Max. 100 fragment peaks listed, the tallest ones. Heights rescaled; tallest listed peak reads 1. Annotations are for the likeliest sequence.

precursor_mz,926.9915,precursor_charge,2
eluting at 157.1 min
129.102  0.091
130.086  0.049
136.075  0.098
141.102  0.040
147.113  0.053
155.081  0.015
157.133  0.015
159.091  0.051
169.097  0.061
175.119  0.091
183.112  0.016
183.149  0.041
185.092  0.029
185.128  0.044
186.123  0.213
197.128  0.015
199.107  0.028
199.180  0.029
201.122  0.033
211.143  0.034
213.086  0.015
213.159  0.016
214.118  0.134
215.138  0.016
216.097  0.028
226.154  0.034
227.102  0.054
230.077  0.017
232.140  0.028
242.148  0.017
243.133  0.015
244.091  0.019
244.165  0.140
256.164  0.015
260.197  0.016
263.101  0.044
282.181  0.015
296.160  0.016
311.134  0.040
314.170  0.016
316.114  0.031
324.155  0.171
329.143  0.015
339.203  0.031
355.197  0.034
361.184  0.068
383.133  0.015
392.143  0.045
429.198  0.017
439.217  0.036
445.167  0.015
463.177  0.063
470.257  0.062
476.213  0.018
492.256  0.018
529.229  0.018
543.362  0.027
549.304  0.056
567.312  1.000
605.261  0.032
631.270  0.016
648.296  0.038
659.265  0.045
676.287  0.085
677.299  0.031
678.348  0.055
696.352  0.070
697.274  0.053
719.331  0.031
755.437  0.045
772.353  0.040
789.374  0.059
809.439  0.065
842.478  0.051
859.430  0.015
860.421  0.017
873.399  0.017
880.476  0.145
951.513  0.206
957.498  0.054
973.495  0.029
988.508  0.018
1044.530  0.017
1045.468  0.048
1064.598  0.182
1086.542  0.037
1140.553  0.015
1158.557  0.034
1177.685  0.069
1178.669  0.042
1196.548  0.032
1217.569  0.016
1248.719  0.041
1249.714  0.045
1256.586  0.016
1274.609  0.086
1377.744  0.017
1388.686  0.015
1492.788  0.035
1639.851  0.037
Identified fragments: 147.113 y1 | 244.165 y2 | 470.257 y4 | 567.312 y5 | 696.352 y6 | 809.439 y7 | 880.476 y8 | 951.513 y9 | 1064.598 y10 | 1177.685 y11 | 1248.719 y12 | 1377.744 y13 | 1492.788 y14 | 1639.851 y15 | 214.118 b2 | 361.184 b3 | 476.213 b4 | 605.261 b5 | 676.287 b6 | 789.374 b7 | 973.495 b9 | 1044.530 b10 | 129.102 y1-H2O | 130.086 y1-NH3 | 226.154 y2-H2O | 355.197 y3-H2O | 549.304 y5-H2O | 678.348 y6-H2O | 659.265 b6-NH3 | 772.353 b7-NH3 | 186.123 a2 | 648.296 a6 | 157.133 internal AI-CO | 185.128 internal AI | 199.107 internal EP-CO | 215.138 internal LE-CO | 227.102 internal EP | 243.133 internal LE | 256.164 internal LAA | 263.101 internal FD | 296.160 internal EAI-H2O | 314.170 internal EAI | 316.114 internal DEA | 324.155 internal EPP | 392.143 internal FDE | 429.198 internal DEAI | 463.177 internal FDEA | 1249.714 y12 M+1
Top hit: NVFDEAILAALEPPEPK (confidence 99%)
Elemental formula: C85H133N19O27
Monoisotopic mass: 1851.9618 Da
Error: +3.6 ppm
Intensity explained: 70%
Protein's organism: Mus musculus

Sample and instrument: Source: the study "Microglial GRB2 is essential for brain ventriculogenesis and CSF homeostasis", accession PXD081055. The sample was prepared from Mus musculus. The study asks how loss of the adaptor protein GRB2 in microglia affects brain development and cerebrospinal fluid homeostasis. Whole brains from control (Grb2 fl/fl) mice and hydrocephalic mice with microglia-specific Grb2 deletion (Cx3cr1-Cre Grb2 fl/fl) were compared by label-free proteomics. Conditions of this sample: material: whole brain; genotype: microglia-specific Grb2 knockout (Cx3cr1-Cre Grb2 fl/fl); health: hydrocephalus. For digestion, trypsin was used. Fragmentation by HCD; spectra measured on Q Exactive Plus.